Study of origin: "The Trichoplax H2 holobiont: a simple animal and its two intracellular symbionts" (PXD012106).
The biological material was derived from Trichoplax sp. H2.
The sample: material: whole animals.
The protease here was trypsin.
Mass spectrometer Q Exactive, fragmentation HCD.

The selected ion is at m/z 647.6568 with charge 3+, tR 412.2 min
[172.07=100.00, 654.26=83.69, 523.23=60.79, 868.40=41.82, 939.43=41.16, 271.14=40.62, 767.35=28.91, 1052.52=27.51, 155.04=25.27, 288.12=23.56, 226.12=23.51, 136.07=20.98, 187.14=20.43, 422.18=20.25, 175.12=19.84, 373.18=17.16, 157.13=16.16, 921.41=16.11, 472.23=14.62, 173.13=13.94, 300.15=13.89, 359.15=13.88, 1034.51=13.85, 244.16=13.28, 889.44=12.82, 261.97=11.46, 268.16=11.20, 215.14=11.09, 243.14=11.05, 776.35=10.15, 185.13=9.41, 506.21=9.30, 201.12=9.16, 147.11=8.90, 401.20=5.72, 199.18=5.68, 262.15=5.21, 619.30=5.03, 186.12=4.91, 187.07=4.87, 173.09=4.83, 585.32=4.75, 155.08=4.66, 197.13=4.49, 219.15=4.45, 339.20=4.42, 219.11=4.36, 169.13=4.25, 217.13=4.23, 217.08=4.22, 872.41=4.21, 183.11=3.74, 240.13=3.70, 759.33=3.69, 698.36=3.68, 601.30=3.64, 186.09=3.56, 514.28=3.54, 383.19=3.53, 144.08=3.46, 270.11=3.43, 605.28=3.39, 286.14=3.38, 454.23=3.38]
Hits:
#1 GNVFATDAIIATLMTC(+57.02)SR, probability 0.99
Modifications: carbamidomethylation on C16; Elemental formula: C82H137N23O27S2; Precursor error: -0.5 ppm; Explained intensity: 76%; Backbone bonds with an ion: 12 of 17; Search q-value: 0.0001; Measured neutral mass: 1939.949 Da; Stretches of unproven order: G1-N2, F4-A8
Fragment matches: 144.08 [a2]; 155.04 [b2-NH3]; 155.08 [internal AT-H2O]; 157.13 [internal AI-CO]; 172.07 [b2]; 173.09 [internal AT]; 175.12 [y1]; 185.13 [internal AI]; 187.07 [internal DA]; 187.14 [internal TL-CO]; 197.13 [internal TL-H2O]; 215.14 [internal TL]; 217.08 [internal TD]; 219.11 [internal FA]; 243.14 [a3]; 262.15 [y2]; 270.11 [internal ATD-H2O]; 271.14 [b3]; 288.12 [internal ATD]; 300.15 [internal DAI]; 359.15 [internal ATDA]; 401.20 [internal TDAI]; 422.18 [y3]; 523.23 [y4]; 654.26 [y5]; 759.33 [b8-NH3]; 767.35 [y6]; 776.35 [b8]; 868.40 [y7]; 872.41 [b9-NH3]; 889.44 [b9]; 921.41 [y8-H2O]; 939.43 [y8]; 1034.51 [y9-H2O]; 1052.52 [y9]